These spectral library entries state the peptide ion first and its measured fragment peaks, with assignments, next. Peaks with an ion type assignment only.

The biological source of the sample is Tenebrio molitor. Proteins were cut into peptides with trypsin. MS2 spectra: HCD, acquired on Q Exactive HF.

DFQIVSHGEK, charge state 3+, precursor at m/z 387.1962
m/z = 110.072 | int = 9 | ann = immonium H
m/z = 120.081 | int = 52 | ann = immonium F
m/z = 129.102 | int = 33 | ann = y1-H2O
m/z = 130.086 | int = 13 | ann = y1-NH3
m/z = 147.113 | int = 25 | ann = y1
m/z = 185.165 | int = 11 | ann = int. IV-CO
m/z = 195.088 | int = 3 | ann = int. HG
m/z = 213.160 | int = 3 | ann = int. IV
m/z = 225.098 | int = 7 | ann = int. SH
m/z = 235.108 | int = 100 | ann = a2
m/z = 235.621 | int = 4 | ann = y4++
m/z = 245.093 | int = 4 | ann = b2-H2O
m/z = 258.145 | int = 17 | ann = y2-H2O
m/z = 263.102 | int = 8 | ann = b2
m/z = 279.137 | int = 9 | ann = y5++
m/z = 282.120 | int = 3 | ann = int. SHG
m/z = 328.671 | int = 10 | ann = y6++
m/z = 333.177 | int = 21 | ann = y3
m/z = 385.215 | int = 6 | ann = y7++
m/z = 411.165 | int = 7 | ann = int. SHGE
m/z = 440.237 | int = 16 | ann = y8-H2O++
m/z = 440.733 | int = 24 | ann = y8-NH3++
m/z = 539.257 | int = 4 | ann = y5-H2O
m/z = 557.268 | int = 43 | ann = y5
m/z = 656.336 | int = 31 | ann = y6
m/z = 769.420 | int = 4 | ann = y7
Estimated confidence: 99%

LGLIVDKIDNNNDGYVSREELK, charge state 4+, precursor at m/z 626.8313
m/z = 129.102 | int = 100 | ann = y1-H2O
m/z = 130.086 | int = 28 | ann = y1-NH3
m/z = 136.076 | int = 58 | ann = immonium Y
m/z = 143.118 | int = 48 | ann = a2
m/z = 147.113 | int = 51 | ann = y1
m/z = 171.113 | int = 43 | ann = b2
m/z = 185.165 | int = 30 | ann = int. IV-CO
m/z = 187.108 | int = 9 | ann = int. VS
m/z = 199.181 | int = 45 | ann = int. LI-CO
m/z = 213.160 | int = 15 | ann = int. IV
m/z = 227.176 | int = 14 | ann = int. LI
m/z = 244.130 | int = 21 | ann = int. DK
m/z = 260.197 | int = 36 | ann = y2
m/z = 284.197 | int = 67 | ann = b3
m/z = 343.201 | int = 9 | ann = int. VDK
m/z = 456.285 | int = 15 | ann = int. IVDK
m/z = 540.789 | int = 27 | ann = y9++
m/z = 631.983 | int = 18 | ann = y16+++
m/z = 670.325 | int = 20 | ann = y17+++
m/z = 703.345 | int = 23 | ann = y18+++
m/z = 741.047 | int = 15 | ann = y19+++
m/z = 761.419 | int = 22 | ann = y6
m/z = 769.366 | int = 16 | ann = y13++
m/z = 797.740 | int = 16 | ann = y21+++
m/z = 818.367 | int = 13 | ann = y14-NH3++
m/z = 826.880 | int = 43 | ann = y14++
m/z = 860.490 | int = 17 | ann = y7
m/z = 874.915 | int = 9 | ann = y15-NH3++
m/z = 883.419 | int = 42 | ann = y15++
m/z = 938.468 | int = 11 | ann = y16-H2O++
m/z = 947.469 | int = 18 | ann = y16++
m/z = 996.473 | int = 11 | ann = y17-NH3++
m/z = 1004.987 | int = 37 | ann = y17++
m/z = 1046.010 | int = 9 | ann = y18-NH3++
m/z = 1054.521 | int = 21 | ann = y18++
m/z = 1080.567 | int = 31 | ann = y9
Estimated confidence: 99%

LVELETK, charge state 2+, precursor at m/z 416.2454
m/z = 129.102 | int = 100 | ann = y1-H2O
m/z = 130.086 | int = 33 | ann = y1-NH3
m/z = 147.113 | int = 84 | ann = y1
m/z = 185.165 | int = 95 | ann = a2
m/z = 213.160 | int = 18 | ann = b2
m/z = 230.149 | int = 8 | ann = y2-H2O
m/z = 248.160 | int = 43 | ann = y2
m/z = 359.193 | int = 15 | ann = y3-H2O
m/z = 372.178 | int = 6 | ann = int. ELE
m/z = 377.204 | int = 8 | ann = y3
m/z = 490.286 | int = 16 | ann = y4
m/z = 601.316 | int = 22 | ann = y5-H2O
m/z = 619.329 | int = 53 | ann = y5
m/z = 718.400 | int = 24 | ann = y6
Estimated confidence: 99%

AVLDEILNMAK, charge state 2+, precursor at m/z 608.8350
m/z = 129.102 | int = 98 | ann = y1-H2O
m/z = 130.086 | int = 28 | ann = y1-NH3
m/z = 143.118 | int = 100 | ann = a2
m/z = 147.113 | int = 43 | ann = y1
m/z = 171.113 | int = 46 | ann = b2
m/z = 200.139 | int = 17 | ann = y2-H2O
m/z = 201.124 | int = 41 | ann = y2-NH3
m/z = 218.150 | int = 14 | ann = y2
m/z = 358.164 | int = 15 | ann = int. LDE
m/z = 463.234 | int = 20 | ann = y4
m/z = 576.316 | int = 20 | ann = y5
m/z = 818.442 | int = 21 | ann = y7
m/z = 933.474 | int = 28 | ann = y8
m/z = 1046.561 | int = 24 | ann = y9
Estimated confidence: 99%